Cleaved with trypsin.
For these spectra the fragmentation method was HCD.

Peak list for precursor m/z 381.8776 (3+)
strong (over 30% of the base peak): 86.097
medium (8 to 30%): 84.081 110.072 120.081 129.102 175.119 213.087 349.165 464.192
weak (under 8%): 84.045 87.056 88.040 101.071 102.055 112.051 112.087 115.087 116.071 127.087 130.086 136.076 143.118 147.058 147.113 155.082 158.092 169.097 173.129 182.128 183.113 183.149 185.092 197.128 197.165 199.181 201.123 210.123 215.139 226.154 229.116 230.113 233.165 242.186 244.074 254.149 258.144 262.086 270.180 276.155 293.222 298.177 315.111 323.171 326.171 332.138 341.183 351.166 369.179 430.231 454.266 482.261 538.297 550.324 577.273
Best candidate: LKPDLIDC(pam)R, high
Modifications: propionamide on C8; Elemental formula: C49H86N14O15S; Theoretical neutral mass: 1142.6118 Da; Intensity explained: 59%; Cleavages seen: 6 of 8; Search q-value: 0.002
Explained peaks: immonium K-17 at 84.081; immonium L/I at 86.097; immonium D at 88.040; immonium R-17 at 112.087; y1-17 at 158.092; y1 at 175.119; int PD-28 at 185.092; int DL-28 at 201.123; int PD at 213.087; int KP at 226.154; int DL at 229.116; b2 at 242.186; int PDL at 326.171; y2-17 at 332.138; int KPD at 341.183; y2 at 349.165; b4 at 454.266; y3 at 464.192; b5-17 at 550.324; y4 at 577.273